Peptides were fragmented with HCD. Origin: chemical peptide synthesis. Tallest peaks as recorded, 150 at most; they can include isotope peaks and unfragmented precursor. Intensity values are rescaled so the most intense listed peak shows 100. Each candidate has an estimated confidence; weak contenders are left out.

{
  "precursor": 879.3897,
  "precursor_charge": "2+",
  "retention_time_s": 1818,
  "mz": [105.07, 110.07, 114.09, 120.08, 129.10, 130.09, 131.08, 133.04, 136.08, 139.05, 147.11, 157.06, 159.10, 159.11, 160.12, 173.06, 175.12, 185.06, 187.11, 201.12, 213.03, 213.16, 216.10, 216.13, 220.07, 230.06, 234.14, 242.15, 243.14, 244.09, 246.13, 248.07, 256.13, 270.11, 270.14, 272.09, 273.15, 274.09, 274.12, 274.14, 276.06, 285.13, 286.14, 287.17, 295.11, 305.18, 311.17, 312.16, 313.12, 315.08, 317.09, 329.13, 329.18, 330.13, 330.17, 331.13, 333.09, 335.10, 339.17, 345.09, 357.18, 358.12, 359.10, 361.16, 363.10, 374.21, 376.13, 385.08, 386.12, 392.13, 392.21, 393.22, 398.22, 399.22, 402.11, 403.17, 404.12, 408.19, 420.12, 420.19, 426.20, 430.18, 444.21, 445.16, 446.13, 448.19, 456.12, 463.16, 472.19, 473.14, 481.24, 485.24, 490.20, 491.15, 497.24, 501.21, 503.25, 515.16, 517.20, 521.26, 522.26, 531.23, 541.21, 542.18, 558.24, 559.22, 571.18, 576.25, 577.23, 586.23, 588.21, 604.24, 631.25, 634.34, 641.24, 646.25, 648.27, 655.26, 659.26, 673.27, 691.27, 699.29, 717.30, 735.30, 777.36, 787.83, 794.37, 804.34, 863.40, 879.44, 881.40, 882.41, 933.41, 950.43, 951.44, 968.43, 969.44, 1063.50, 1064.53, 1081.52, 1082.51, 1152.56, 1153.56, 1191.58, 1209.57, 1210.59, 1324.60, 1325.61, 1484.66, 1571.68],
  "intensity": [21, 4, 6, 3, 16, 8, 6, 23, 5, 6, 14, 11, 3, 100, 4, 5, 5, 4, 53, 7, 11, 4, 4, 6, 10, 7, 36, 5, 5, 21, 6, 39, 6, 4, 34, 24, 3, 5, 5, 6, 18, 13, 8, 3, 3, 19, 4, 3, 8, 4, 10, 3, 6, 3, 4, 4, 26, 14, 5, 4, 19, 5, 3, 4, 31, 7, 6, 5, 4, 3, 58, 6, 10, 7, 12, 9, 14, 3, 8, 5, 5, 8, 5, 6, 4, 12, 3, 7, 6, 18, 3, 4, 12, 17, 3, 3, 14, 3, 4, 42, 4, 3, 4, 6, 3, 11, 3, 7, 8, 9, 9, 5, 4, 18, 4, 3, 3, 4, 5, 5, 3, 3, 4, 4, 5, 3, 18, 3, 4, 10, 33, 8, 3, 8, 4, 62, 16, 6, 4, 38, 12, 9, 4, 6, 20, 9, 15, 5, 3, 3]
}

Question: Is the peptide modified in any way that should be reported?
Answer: Yes. To report: carbamidomethylation on C4 and carbamidomethylation on C11.

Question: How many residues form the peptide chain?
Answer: 17 residues.

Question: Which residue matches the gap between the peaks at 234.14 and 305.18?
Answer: That is a gap of 71.04, so it matches alanine (A) (residue mass 71.04).

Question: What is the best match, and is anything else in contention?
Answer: SVSC[Carbamidomethyl]DGALSSC[Carbamidomethyl]IESASK [firm, 99%]

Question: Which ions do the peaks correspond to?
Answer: 147.11 y1; 234.14 y2; 305.18 y3; 392.21 y4; 521.26 y5; 634.34 y6; 794.37 y7; 881.40 y8; 968.43 y9; 1081.52 y10; 1152.56 y11; 1209.57 y12; 1324.60 y13; 1571.68 y15; 187.11 b2; 274.14 b3; 129.10 y1-H2O; 130.09 y1-NH3; 216.13 y2-H2O; 287.17 y3-H2O; 374.21 y4-H2O; 503.25 y5-H2O; 863.40 y8-H2O; 950.43 y9-H2O; 1063.50 y10-H2O; 1191.58 y12-H2O; 256.13 b3-H2O; 159.11 a2; 173.06 int. DG; 201.12 int. LS; 220.07 int. SC[Carbamidomethyl]-CO; 230.06 int. SC[Carbamidomethyl]-H2O; 242.15 int. GAL; 243.14 int. IE; 244.09 int. DGA; 246.13 int. C[Carbamidomethyl]I-CO; 248.07 int. SC[Carbamidomethyl]; 274.12 int. C[Carbamidomethyl]I; 276.06 int. C[Carbamidomethyl]D; 317.09 int. SSC[Carbamidomethyl]-H2O; 329.18 int. GALS; 333.09 int. C[Carbamidomethyl]DG; 335.10 int. SSC[Carbamidomethyl]; 345.09 int. SC[Carbamidomethyl]D-H2O; 357.18 int. DGAL; 363.10 int. SC[Carbamidomethyl]D; 403.17 int. C[Carbamidomethyl]IE; 404.12 int. C[Carbamidomethyl]DGA; 420.12 int. SC[Carbamidomethyl]DG; 448.19 int. LSSC[Carbamidomethyl]; 490.20 int. SC[Carbamidomethyl]IE; 133.04 imm. C(cam); 160.12 a2 isotope; 393.22 y4 isotope; 522.26 y5 isotope; 882.41 y8 isotope; 951.44 y9-H2O isotope; 969.44 y9 isotope; 1082.51 y10 isotope; 1153.56 y11 isotope; 1325.61 y13 isotope

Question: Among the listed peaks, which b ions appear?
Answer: b2 and b3.